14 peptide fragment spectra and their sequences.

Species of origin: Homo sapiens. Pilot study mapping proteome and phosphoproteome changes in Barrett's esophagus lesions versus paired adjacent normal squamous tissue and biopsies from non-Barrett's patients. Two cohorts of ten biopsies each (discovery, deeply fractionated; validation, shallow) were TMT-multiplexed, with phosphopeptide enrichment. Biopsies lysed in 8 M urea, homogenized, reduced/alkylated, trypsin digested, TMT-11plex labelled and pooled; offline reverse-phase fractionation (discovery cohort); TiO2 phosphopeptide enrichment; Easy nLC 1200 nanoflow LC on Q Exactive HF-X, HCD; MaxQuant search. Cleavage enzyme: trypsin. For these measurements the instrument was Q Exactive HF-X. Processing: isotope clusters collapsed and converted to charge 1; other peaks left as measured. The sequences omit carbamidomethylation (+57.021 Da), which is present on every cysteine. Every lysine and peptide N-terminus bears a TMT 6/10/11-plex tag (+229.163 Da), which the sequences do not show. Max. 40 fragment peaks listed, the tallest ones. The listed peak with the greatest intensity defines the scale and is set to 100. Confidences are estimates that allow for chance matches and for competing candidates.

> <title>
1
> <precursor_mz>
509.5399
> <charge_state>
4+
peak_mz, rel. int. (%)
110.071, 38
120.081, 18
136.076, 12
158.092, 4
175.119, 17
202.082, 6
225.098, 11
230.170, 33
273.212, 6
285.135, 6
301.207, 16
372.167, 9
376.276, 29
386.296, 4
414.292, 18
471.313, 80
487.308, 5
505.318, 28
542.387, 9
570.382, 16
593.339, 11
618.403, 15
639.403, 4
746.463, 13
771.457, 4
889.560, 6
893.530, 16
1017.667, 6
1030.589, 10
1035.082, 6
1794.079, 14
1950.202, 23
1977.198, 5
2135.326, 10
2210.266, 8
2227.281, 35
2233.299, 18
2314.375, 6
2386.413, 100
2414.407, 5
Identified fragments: y1 at 376.276, y2 at 505.318, y3 at 618.403, y4 at 746.463, y5 at 893.530, y6 at 1030.589, b1 at 301.207, b2 at 414.292, b3 at 471.313, b4 at 570.382, b6 at 771.457, y2-H2O at 487.308, b5-H2O at 639.403, a1 at 273.212, a2 at 386.296, a4 at 542.387, internal SN at 202.082, internal SH at 225.098, internal HF at 285.135, internal FSH at 372.167, immonium H at 110.071, immonium F at 120.081, whole tag at 230.170
What it could be:
#1 ALGVSNFSHFQIEK, 0.99
PTMs: only the fixed ones
Share of listed intensity explained: 58%
Cleavages seen: 11 of 13
Protein: Aldo-keto reductase family 1 member B10 (AKR1B10, O60218)

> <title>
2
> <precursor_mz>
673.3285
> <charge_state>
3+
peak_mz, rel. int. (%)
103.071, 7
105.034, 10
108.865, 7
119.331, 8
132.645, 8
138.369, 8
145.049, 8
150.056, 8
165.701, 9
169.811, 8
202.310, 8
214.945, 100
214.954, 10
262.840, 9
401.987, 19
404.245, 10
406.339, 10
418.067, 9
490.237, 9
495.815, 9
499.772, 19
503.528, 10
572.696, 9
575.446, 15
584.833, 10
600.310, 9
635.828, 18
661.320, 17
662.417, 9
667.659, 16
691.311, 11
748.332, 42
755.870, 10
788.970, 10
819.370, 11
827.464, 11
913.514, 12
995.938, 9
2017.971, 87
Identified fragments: y6 at 490.237, y9 at 691.311, y10 at 748.332, y11 at 819.370, b8 at 827.464, b11^2 at 499.772, b14^2 at 600.310, b15^2 at 635.828, b19-H2O^2 at 755.870, precursor-NH3^3 at 667.659, precursor at 2017.971
What it could be:
#1 RGGGAAGAGGGGSGAGGGSGGSGGR, 0.90
PTMs: only the fixed ones
Share of listed intensity explained: 40%
Cleavages seen: 6 of 24
Protein: Kelch domain-containing protein 10 (KLHDC10, Q6PID8)

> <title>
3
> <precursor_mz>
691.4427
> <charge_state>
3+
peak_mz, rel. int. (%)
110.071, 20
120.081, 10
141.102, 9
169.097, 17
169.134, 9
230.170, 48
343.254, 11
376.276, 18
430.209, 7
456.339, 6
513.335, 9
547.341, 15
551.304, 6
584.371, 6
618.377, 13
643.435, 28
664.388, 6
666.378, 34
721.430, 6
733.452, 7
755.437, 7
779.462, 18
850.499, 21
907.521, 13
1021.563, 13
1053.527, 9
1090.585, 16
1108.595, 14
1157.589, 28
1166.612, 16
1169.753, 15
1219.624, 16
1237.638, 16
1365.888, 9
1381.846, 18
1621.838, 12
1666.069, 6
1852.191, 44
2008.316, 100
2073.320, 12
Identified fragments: y1 at 376.276, y4 at 643.435, b1 at 343.254, b2 at 456.339, y11-CH4SO at 1666.069, b8-CH4SO at 1365.888, whole tag at 230.170
What it could be:
#1 LLEM(+15.99)ILNKPGLK, 0.90
PTMs: oxidation on M4
Share of listed intensity explained: 18%
Cleavages seen: 4 of 11
Protein: Aldo-keto reductase family 1 member C2 (AKR1C2, P52895)

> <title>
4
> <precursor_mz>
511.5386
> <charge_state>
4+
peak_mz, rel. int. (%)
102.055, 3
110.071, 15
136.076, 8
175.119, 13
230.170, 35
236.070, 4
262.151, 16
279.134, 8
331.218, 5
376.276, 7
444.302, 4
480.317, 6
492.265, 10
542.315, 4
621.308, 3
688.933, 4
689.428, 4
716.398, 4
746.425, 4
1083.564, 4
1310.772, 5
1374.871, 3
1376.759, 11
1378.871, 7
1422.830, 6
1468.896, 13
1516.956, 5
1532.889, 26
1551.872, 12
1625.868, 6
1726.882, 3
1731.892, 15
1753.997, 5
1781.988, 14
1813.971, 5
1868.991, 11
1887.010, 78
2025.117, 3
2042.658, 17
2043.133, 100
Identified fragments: y1 at 175.119, y2 at 262.151, y8 at 1422.830, y9 at 1551.872, b2 at 492.265, b3 at 621.308, b9 at 1781.988, a9 at 1753.997, precursor at 2043.133, immonium E at 102.055, whole tag at 230.170
What it could be:
#1 FDESEKTKESR, 0.90
PTMs: only the fixed ones
Share of listed intensity explained: 43%
Cleavages seen: 4 of 10
Protein: Endoplasmin (HSP90B1, P14625)

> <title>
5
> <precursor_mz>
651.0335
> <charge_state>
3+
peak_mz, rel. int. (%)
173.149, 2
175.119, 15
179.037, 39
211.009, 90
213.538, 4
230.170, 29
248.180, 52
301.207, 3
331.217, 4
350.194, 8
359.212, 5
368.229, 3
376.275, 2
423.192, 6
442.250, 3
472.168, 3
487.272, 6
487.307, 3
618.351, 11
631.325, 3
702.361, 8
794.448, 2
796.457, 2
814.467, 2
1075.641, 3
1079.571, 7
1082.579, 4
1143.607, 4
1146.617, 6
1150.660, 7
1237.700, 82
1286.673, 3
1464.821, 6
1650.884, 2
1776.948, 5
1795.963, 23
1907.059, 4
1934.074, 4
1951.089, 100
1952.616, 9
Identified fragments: y1 at 175.119, y8 at 1150.660, y12 at 1464.821, y14 at 1650.884, b1 at 301.207, b3 at 487.272, b5 at 631.325, b6 at 702.361, precursor at 1951.089, whole tag at 230.170
What it could be:
#1 AADGSAVSTVTKTER, 0.90
PTMs: only the fixed ones
Share of listed intensity explained: 31%
Cleavages seen: 6 of 14
Protein: Smoothelin (SMTN, P53814)

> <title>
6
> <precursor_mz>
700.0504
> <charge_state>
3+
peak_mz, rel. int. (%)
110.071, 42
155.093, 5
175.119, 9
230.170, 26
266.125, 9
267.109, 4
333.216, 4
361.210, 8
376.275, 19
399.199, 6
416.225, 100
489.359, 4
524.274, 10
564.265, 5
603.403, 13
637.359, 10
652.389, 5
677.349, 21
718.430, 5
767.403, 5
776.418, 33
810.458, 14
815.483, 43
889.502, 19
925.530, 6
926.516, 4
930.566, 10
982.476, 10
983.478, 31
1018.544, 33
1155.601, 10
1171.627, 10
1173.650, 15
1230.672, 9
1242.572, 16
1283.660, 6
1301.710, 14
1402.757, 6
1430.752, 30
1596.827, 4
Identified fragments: y1 at 376.275, y2 at 489.359, y3 at 603.403, y4 at 718.430, y5 at 815.483, b3 at 564.265, b4 at 677.349, b5 at 776.418, b6 at 889.502, b7 at 1018.544, b8 at 1155.601, b9 at 1283.660, y6-H2O at 925.530, y6-NH3 at 926.516, internal HQ at 266.125, internal EH at 267.109, immonium H at 110.071, whole tag at 230.170
What it could be:
#1 SCSLVLEHQPDNIK, 0.99
PTMs: only the fixed ones
Share of listed intensity explained: 48%
Cleavages seen: 11 of 13
Protein: Peptidyl-prolyl cis-trans isomerase FKBP8 (FKBP8, Q14318)

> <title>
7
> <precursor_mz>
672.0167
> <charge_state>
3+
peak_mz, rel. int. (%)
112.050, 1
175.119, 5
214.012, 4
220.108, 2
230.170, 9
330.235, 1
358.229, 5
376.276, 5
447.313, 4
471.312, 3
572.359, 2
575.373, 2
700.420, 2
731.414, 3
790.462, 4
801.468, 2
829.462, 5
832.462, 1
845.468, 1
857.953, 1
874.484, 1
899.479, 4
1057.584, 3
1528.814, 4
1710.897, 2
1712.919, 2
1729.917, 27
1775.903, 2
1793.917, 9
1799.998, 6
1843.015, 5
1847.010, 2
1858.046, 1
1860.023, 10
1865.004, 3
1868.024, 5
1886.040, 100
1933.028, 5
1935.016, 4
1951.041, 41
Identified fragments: y1 at 175.119, y4 at 790.462, b1 at 358.229, b2 at 471.312, b3 at 572.359, b4 at 700.420, b5 at 829.462, y5-NH3 at 874.484, a1 at 330.235, a5 at 801.468, whole tag at 230.170
What it could be:
#1 QLTQEM(+15.99)M(+15.99)TEKER, 0.90
PTMs: oxidation on M6 and oxidation on M7
Share of listed intensity explained: 13%
Cleavages seen: 7 of 11
Protein: Kinectin (KTN1, Q86UP2)

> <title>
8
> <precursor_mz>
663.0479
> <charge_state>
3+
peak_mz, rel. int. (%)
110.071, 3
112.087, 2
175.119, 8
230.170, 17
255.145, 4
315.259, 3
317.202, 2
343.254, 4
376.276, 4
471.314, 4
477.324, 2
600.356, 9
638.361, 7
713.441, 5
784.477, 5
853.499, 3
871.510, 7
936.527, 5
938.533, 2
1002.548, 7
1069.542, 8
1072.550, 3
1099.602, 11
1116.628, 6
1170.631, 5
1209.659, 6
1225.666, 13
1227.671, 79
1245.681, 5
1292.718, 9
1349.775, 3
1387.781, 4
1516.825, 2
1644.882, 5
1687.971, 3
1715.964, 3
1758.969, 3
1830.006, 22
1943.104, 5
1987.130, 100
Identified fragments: y1 at 175.119, y6 at 638.361, y11 at 1116.628, y14 at 1387.781, y15 at 1516.825, y16 at 1644.882, b1 at 343.254, b2 at 471.314, b3 at 600.356, b4 at 713.441, b5 at 784.477, b6 at 871.510, b11 at 1349.775, b15 at 1715.964, y2-NH3 at 255.145, y10-NH3 at 1002.548, y11-NH3 at 1099.602, b6-H2O at 853.499, a1 at 315.259, a15 at 1687.971, precursor at 1987.130, immonium R-NH3 at 112.087, whole tag at 230.170
What it could be:
#1 LQELASPPAGRPTPAPR, 0.99
PTMs: only the fixed ones
Share of listed intensity explained: 56%
Cleavages seen: 9 of 16
Protein: MICAL-like protein 1 (MICALL1, Q8N3F8)

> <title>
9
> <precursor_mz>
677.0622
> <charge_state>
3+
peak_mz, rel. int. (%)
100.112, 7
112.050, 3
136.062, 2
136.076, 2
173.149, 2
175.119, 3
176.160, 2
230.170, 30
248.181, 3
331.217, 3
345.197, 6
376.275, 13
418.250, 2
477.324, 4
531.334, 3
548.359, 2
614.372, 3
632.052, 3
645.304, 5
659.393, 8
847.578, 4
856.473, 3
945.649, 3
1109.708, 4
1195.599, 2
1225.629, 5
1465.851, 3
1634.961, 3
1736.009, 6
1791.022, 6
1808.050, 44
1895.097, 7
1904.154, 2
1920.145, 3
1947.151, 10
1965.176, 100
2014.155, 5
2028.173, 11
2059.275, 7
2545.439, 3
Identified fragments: y1 at 376.275, y3 at 847.578, y5 at 1109.708, b1 at 331.217, b2 at 418.250, b3 at 531.334, y10-CH4SO at 1634.961, b4-CH4SO at 614.372, b6-CH4SO at 856.473, immonium Y at 136.076, whole tag at 230.170
What it could be:
#1 TSLM(+15.99)NQYVNKK, 0.90
PTMs: oxidation on M4
Share of listed intensity explained: 21%
Cleavages seen: 6 of 10
Protein: Ras-related protein Rab-7a (RAB7A, P51149)

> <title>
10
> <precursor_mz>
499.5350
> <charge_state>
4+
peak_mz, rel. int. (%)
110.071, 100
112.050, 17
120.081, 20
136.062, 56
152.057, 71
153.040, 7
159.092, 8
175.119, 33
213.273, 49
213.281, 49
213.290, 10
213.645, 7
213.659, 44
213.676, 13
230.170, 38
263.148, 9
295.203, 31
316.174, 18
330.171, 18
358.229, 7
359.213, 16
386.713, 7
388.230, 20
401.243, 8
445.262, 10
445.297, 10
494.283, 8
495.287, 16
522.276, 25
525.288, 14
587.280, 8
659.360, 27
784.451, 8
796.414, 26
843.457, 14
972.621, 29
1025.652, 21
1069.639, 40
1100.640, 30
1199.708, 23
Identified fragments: y1 at 175.119, y3^2 at 295.203, y5^2 at 401.243, y6^2 at 494.283, y7 at 1100.640, y8 at 1199.708, b2 at 445.262, b4 at 659.360, b5 at 796.414, y5-NH3 at 784.451, immonium H at 110.071, immonium W at 159.092, whole tag at 230.170
What it could be:
#1 SQVDHVIWPDGKR, 0.99
PTMs: only the fixed ones
Share of listed intensity explained: 36%
Cleavages seen: 8 of 12

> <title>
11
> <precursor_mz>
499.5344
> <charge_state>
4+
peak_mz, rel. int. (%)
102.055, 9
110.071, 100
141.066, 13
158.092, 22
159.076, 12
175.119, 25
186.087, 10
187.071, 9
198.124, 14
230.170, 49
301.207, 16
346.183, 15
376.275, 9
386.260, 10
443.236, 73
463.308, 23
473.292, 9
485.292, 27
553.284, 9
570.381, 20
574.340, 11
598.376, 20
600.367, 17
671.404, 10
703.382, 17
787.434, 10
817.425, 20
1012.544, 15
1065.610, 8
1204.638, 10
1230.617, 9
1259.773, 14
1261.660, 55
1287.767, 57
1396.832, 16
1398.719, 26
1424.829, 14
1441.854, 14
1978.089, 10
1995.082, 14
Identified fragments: y1 at 175.119, y4 at 346.183, y5 at 443.236, y8 at 1065.610, b2 at 386.260, b3 at 473.292, b4 at 574.340, b5 at 703.382, b6 at 817.425, b8 at 1287.767, b9 at 1424.829, y1-NH3 at 158.092, a8 at 1259.773, a9 at 1396.832, immonium E at 102.055, immonium H at 110.071, whole tag at 230.170
What it could be:
#1 VGSTENIKHQPGGGR, 0.99
PTMs: only the fixed ones
Share of listed intensity explained: 56%
Cleavages seen: 11 of 14
Protein: Microtubule-associated protein 4 (MAP4, P27816)

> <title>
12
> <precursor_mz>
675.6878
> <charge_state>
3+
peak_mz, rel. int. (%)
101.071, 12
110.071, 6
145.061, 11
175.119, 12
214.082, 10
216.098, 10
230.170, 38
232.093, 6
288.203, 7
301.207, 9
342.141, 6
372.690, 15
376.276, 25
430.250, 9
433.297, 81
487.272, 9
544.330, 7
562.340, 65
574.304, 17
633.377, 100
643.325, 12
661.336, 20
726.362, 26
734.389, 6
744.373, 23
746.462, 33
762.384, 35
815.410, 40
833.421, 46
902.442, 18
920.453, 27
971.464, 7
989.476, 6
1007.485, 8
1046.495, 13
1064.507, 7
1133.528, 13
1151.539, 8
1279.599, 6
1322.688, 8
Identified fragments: y1 at 376.276, y2 at 433.297, y3 at 562.340, y4 at 633.377, y5 at 746.462, b1 at 301.207, b2 at 430.250, b3 at 487.272, b4 at 574.304, b5 at 661.336, b6 at 762.384, b7 at 833.421, b8 at 920.453, b9 at 1007.485, b10 at 1064.507, b11 at 1151.539, b12 at 1279.599, y3-H2O at 544.330, b5-H2O at 643.325, b6-H2O at 744.373, b7-H2O at 815.410, b8-H2O at 902.442, b9-H2O at 989.476, b10-H2O at 1046.495, b11-H2O at 1133.528, a6 at 734.389, internal GS at 145.061, internal GSS-H2O at 214.082, internal SQ at 216.098, internal GSS at 232.093, immonium Q at 101.071, whole tag at 230.170
What it could be:
#1 AEGSSTASSGSQLAEGK, 0.99
PTMs: only the fixed ones
Share of listed intensity explained: 89%
Cleavages seen: 16 of 16
Protein: Constitutive coactivator of PPAR-gamma-like protein 1 (FAM120A, Q9NZB2)

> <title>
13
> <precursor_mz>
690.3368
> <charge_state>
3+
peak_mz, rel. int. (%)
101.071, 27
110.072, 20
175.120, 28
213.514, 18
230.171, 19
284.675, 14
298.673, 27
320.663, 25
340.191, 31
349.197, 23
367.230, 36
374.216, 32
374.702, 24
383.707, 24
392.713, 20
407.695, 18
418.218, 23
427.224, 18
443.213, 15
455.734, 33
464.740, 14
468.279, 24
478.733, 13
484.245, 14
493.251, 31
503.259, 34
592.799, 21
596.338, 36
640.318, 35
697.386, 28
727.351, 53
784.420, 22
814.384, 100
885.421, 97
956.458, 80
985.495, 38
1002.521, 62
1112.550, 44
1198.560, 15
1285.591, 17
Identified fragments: y1 at 175.120, y3 at 374.216, y4 at 503.259, y5 at 640.318, y5^2 at 320.663, y6 at 727.351, y7 at 814.384, y7^2 at 407.695, y8 at 885.421, y8^2 at 443.213, y9 at 956.458, y9^2 at 478.733, y12 at 1198.560, y13 at 1285.591, b1 at 367.230, b2 at 468.279, b3 at 596.338, b3^2 at 298.673, b4 at 697.386, b4^2 at 349.197, b5 at 784.420, b5^2 at 392.713, b7^2 at 464.740, b8 at 985.495, b8^2 at 493.251, b10^2 at 592.799, b4-H2O^2 at 340.191, b5-H2O^2 at 383.707, b6-H2O^2 at 427.224, b7-H2O^2 at 455.734, b8-H2O^2 at 484.245, immonium Q at 101.071, immonium H at 110.072, whole tag at 230.171
What it could be:
#1 HTQTSSGGQAASSHEQAR, 0.99
PTMs: only the fixed ones
Share of listed intensity explained: 85%
Cleavages seen: 16 of 17
Protein: Filaggrin (FLG, P20930)

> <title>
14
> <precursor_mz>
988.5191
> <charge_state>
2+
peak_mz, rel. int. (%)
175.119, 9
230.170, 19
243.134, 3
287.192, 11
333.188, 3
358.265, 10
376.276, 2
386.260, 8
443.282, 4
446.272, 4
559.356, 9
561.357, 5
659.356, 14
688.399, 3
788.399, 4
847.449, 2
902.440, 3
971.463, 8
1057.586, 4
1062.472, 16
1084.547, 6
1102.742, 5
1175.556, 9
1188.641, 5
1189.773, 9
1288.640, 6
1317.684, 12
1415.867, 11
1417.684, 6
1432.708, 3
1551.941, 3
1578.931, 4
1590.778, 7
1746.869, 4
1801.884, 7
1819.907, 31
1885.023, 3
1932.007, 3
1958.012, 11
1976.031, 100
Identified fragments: y1 at 175.119, y3 at 333.188, y4 at 446.272, y5 at 559.356, y6 at 688.399, y10 at 1188.641, y11 at 1317.684, y12 at 1432.708, y14 at 1590.778, b1 at 287.192, b2 at 386.260, b3 at 443.282, b5 at 659.356, b6 at 788.399, b7 at 902.440, b8 at 1062.472, b9 at 1175.556, b10 at 1288.640, b11 at 1417.684, a2 at 358.265, precursor at 1976.031, internal IE at 243.134, whole tag at 230.170
What it could be:
#1 GVGTDENCLIEILASR, 0.99
PTMs: only the fixed ones
Share of listed intensity explained: 69%
Cleavages seen: 14 of 15
Protein: Annexin A10 (ANXA10, Q9UJ72)